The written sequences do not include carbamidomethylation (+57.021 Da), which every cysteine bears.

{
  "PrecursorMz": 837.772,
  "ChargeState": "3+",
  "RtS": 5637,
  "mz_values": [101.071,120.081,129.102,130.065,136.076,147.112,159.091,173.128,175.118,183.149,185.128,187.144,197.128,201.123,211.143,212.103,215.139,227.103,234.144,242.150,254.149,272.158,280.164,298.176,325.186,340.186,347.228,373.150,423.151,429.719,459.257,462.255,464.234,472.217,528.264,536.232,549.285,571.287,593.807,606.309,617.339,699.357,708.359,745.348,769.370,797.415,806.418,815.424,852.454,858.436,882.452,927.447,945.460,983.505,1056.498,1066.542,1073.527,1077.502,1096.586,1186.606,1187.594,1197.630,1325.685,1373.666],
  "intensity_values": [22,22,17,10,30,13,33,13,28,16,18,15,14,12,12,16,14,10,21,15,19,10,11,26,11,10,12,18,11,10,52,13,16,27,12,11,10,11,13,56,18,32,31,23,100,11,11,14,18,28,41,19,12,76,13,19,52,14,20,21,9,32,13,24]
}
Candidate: LPESFGNLSQLQTLTIYGSDISK
ID confidence: 98%
Modifications: none | Share of listed intensity explained: 59% | Neutral mass: 2510.294 Da | Cleavage: one end was not made by the enzyme | Order not fixed by the main ion series: L1-P2, S4-N7
Identified fragments: 769.37 is y7; 983.51 is y9; 606.31 is y6; 1073.53 is b10; 882.45 is y8; 1197.63 is y11; 136.08 is immonium Y; 858.44 is b8; 745.35 is b7; 101.07 is immonium Q; 120.08 is immonium F; 1186.61 is b11; 234.14 is y2; 1096.59 is y10; 927.45 is b9-H2O; 129.10 is y1-H2O; 183.15 is a2; 242.15 is int(QL); 187.14 is int(TL-CO); 197.13 is int(TL-H2O); 215.14 is int(TL); 147.11 is y1; 1325.69 is y12; 462.26 is y4; 1056.50 is b10-NH3; 173.13 is int(LS-CO); 945.46 is b9; 347.23 is y3; 211.14 is b2; 201.12 is int(LS); 423.15 is int(YGSD); 549.29 is y5; 340.19 is b3; 227.10 is int(PE)

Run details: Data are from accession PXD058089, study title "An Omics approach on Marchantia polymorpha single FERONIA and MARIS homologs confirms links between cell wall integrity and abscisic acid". The sample was taken from Marchantia polymorpha. Digestion enzyme: trypsin. How were the spectra acquired? On Q Exactive Plus, using HCD.